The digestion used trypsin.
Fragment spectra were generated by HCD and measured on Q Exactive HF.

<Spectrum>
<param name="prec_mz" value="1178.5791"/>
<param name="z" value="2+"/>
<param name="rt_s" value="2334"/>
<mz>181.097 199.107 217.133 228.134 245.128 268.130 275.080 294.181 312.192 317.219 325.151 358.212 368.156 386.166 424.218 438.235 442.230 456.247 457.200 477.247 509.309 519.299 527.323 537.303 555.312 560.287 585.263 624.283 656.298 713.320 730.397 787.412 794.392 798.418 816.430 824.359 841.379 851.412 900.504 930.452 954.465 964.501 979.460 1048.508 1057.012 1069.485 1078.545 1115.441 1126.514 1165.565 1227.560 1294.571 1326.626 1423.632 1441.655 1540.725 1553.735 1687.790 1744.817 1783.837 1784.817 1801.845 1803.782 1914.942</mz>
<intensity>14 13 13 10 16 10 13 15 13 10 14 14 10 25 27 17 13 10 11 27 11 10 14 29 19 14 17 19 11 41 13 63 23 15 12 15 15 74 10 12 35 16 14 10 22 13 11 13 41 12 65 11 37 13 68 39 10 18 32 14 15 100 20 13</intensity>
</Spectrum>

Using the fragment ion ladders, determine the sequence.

Neutral precursor mass: 2355.144 Da, from m/z 1178.5791 at charge 2+.

y ions: C-terminus first, starting mass water plus a proton (19.018):
y? 386.166: +367.148 = an unassigned stretch
y? 457.200: +71.034 = A
y? 585.263: +128.063 = Q
y? 656.298: +71.035 = A
y? 713.320: +57.022 = G
y? 841.379: +128.059 = Q
y? 954.465: +113.086 = L/I
y? 1069.485: +115.020 = D
y? 1126.514: +57.029 = G
y? 1227.560: +101.046 = T
y? 1326.626: +99.066 = V
y? 1441.655: +115.029 = D
y? 1540.725: +99.070 = V
y? 1687.790: +147.065 = F
y? 1744.817: +57.027 = G
y? 1801.845: +57.028 = G
y? 1914.942: +113.097 = L/I
Remaining mass between the last y ion and MH+: 441.21 = an unassigned stretch

The b-ion series, read from the N-terminus, with a start of 1.007 (one proton):
b? 442.230: +441.223 = an unassigned stretch
b? 555.312: +113.082 = L/I
b? 816.430: +261.118 = a gap that could be F + N

These singly charged ions give only part of the sequence: [gap 441.223]LGGFVDVTGDLQGAQA[gap 367.148]. Any L could be I.

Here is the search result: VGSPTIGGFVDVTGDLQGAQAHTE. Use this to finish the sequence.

441.223 Da is VGSPT, whose residues add up to 441.222.
367.148 Da is HTE, whose residues add up to 367.149.
Its calculated mass is 2355.134 Da, and the precursor gives 2355.144.

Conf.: 99%
Peak labels: y18 1801.845, y14 1441.655, y12 1227.560, y7 713.320, y11 1126.514, y15 1540.725, y13 1326.626, y9 954.465, y17 1744.817, b6-18 537.303, b5-18 424.218, y3 386.166, y21^2 1057.012, b6 555.312, y16 1687.790, y5 585.263, b9-18 798.418, int(PTI-18) 294.181, y18-17 1784.817, y8-17 824.359, y8 841.379, y18-18 1783.837, a6 527.323, int(PT-18) 181.097, b5 442.230, y14-18 1423.632, y19 1914.942, int(PT) 199.107, y10 1069.485, int(PTI) 312.192, b9 816.430, y6 656.298, y4 457.200, y3-18 368.156, y21-17^2 1048.508, int(IGG) 228.134